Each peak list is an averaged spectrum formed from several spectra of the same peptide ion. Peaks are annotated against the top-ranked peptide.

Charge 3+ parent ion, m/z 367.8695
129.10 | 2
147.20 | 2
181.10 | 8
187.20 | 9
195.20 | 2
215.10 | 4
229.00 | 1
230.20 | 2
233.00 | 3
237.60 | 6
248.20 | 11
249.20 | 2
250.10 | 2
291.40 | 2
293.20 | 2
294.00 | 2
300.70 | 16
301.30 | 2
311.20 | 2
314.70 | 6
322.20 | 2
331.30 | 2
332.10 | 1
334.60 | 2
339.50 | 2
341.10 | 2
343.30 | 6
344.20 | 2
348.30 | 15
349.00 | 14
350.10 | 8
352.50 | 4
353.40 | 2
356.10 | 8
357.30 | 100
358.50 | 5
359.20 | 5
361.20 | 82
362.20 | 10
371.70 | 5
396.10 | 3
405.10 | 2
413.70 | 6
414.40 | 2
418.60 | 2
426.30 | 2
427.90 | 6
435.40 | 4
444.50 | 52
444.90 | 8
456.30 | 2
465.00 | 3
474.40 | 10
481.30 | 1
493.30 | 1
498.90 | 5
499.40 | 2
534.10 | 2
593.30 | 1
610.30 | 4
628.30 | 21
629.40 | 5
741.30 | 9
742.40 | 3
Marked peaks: y3 at 361.20, y7^2 at 444.50, b5 at 628.30, y2 at 248.20, y4 at 474.40, y3+i at 362.20, a2 at 187.20, b6 at 741.30, b7^2 at 427.90, y3-H2O at 343.30, b5^2 at 314.70, b5+i at 629.40, b2 at 215.10, b5-H2O at 610.30, b6+i at 742.40, y2-H2O at 230.20, y1 at 147.20, y5^2 at 311.20, y1-H2O at 129.10
Likeliest peptide: DVHEFLLTK
Probability correct: 99%
Also possible: none in contention
Mods: none
Molecular formula: C51H80N12O15
Calculated monoisotopic mass: 1100.5866 Da
Matched intensity: 47%
Bonds covered: 6 of 8
Taxon: Schizosaccharomyces pombe

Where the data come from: Taxon: Schizosaccharomyces pombe. The fragments were produced by CID. MS2 resolution: low (0.5 m/z tolerance).